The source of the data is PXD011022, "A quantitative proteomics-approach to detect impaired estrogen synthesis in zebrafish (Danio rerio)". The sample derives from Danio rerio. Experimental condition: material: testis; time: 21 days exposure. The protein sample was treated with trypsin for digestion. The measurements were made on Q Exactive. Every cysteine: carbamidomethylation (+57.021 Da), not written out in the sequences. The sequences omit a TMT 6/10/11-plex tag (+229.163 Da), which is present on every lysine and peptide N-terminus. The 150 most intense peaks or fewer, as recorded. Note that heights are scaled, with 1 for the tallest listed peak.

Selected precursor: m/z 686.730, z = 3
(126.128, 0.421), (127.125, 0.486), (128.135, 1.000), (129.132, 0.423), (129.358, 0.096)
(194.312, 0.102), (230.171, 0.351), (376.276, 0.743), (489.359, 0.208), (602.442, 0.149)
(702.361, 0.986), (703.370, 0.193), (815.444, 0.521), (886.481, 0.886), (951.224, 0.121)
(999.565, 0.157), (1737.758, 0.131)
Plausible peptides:
1. GQATDIAIQAEEILK, 0.99
Modifications: only the fixed ones | Intensity explained: 94% | Bond coverage: 7 of 14 | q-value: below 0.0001 | Protein: ATP-dependent Clp protease proteolytic subunit (clpp, Q502B9) | Location: 157-171 | Protein's organism: Danio rerio | Order taken from the database: G1-D5, Q9-E12
Matched peaks: 376.276 [y1]; 489.359 [y2]; 602.442 [y3]; 702.361 [b5]; 815.444 [b6]; 886.481 [b7]; 999.565 [b8]; 230.171 [cleaved tag]; 126.128 [tag reporter]; 127.125 [tag reporter]; 128.135 [tag reporter]; 129.132 [tag reporter]; 703.370 [b5 M+1]